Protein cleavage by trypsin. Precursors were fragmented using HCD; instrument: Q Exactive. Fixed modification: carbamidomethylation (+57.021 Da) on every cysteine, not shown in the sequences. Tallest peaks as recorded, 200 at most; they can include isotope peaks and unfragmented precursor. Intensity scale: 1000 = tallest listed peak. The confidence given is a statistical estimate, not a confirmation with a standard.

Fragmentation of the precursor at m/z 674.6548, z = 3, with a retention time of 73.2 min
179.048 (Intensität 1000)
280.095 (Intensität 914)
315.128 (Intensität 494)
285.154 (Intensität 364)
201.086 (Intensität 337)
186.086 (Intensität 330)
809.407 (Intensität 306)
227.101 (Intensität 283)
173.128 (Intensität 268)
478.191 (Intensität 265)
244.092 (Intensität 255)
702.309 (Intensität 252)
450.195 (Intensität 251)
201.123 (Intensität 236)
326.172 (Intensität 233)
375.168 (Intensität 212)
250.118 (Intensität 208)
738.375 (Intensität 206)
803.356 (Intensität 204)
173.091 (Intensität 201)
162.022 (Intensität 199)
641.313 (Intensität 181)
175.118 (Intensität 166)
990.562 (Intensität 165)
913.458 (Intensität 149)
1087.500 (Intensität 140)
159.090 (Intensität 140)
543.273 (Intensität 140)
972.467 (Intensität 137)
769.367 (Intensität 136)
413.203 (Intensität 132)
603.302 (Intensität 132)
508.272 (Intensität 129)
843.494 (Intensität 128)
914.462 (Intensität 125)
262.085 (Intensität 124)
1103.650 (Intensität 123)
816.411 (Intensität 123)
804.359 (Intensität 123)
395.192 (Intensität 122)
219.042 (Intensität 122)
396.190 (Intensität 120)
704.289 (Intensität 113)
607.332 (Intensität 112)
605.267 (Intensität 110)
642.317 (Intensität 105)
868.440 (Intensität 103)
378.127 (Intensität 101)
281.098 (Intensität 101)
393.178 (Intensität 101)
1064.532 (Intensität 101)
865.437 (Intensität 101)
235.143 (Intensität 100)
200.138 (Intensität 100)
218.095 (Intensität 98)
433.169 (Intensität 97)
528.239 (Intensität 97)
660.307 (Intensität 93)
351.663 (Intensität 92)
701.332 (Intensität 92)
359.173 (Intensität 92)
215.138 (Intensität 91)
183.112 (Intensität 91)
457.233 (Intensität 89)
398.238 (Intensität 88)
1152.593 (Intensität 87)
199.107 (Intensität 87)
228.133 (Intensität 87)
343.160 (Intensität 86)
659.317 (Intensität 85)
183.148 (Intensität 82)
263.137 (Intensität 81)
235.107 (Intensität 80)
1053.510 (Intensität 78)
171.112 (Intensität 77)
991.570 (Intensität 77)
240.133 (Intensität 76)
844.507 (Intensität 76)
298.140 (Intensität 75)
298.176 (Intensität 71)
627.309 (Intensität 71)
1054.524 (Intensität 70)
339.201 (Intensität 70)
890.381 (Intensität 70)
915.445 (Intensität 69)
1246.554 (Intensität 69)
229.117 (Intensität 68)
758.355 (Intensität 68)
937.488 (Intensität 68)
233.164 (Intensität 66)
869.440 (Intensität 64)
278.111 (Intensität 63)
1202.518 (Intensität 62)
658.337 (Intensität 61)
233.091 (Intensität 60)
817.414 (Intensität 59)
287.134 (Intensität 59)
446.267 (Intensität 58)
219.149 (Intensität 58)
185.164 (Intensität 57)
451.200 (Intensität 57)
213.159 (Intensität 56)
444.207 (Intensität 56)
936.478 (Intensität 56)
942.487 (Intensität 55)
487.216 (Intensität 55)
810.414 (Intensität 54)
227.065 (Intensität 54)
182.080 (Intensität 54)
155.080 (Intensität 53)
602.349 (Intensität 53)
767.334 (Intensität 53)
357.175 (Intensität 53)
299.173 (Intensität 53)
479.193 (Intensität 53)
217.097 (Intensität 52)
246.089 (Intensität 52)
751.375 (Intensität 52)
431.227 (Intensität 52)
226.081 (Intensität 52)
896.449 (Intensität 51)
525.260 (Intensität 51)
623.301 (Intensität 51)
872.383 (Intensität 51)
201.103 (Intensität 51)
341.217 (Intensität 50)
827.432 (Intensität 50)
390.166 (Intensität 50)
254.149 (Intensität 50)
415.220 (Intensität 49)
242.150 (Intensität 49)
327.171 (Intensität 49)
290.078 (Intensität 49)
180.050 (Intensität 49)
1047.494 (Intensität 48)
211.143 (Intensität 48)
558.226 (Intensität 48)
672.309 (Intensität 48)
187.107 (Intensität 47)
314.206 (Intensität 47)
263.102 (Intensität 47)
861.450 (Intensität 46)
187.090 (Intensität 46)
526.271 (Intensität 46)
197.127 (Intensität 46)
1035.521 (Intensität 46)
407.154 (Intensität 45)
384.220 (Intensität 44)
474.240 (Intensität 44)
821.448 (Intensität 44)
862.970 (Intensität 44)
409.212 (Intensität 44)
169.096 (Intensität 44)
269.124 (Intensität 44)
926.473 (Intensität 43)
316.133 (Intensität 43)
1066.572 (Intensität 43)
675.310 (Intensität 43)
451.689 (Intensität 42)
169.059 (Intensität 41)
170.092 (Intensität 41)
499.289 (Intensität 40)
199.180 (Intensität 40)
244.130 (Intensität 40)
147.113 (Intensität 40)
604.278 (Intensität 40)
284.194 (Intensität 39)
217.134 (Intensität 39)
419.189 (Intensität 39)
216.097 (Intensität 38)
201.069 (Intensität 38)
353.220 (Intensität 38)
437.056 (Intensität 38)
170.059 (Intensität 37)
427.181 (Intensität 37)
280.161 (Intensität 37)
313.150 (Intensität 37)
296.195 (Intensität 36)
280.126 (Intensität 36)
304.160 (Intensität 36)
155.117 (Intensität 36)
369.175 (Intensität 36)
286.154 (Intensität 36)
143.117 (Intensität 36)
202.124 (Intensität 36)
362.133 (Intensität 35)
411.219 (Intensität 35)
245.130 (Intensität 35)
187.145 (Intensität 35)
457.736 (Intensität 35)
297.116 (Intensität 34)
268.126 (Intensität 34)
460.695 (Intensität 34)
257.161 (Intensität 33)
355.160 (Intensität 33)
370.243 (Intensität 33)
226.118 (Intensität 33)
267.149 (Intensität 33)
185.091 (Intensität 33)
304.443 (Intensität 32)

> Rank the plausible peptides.
AENYPEVSIDQVGQVLTC (0.99)

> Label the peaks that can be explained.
[(179.048, "y_1"), (280.095, "y_2"), (315.128, "b_3"), (285.154, "internal QVG"), (201.086, "b_2"), (478.191, "b_4"), (450.195, "a_4"), (326.172, "internal PEV"), (375.168, "y_3-18"), (803.356, "b_7"), (173.091, "a_2"), (641.313, "internal PEVSID"), (413.203, "internal PEVS"), (262.085, "y_2-18"), (804.359, "b_7 M+1"), (704.289, "b_6"), (642.317, "internal PEVSID M+1"), (281.098, "y_2 M+1"), (393.178, "y_3"), (398.238, "internal GQVL"), (343.160, "internal DQV"), (659.317, "y_6-18"), (890.381, "b_8"), (1246.554, "b_11"), (287.134, "a_3"), (451.200, "a_4 M+1"), (444.207, "internal SIDQ"), (357.175, "internal IDQ"), (479.193, "b_4 M+1"), (341.217, "internal QVL"), (390.166, "internal YPE"), (415.220, "internal VSID"), (180.050, "y_1 M+1"), (314.206, "internal VLT"), (407.154, "internal ENY"), (384.220, "internal VGQV"), (474.240, "y_4-18"), (316.133, "b_3 M+1"), (296.195, "internal VLT-18"), (297.116, "b_3-18")]

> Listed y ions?
y1, y2 and y3.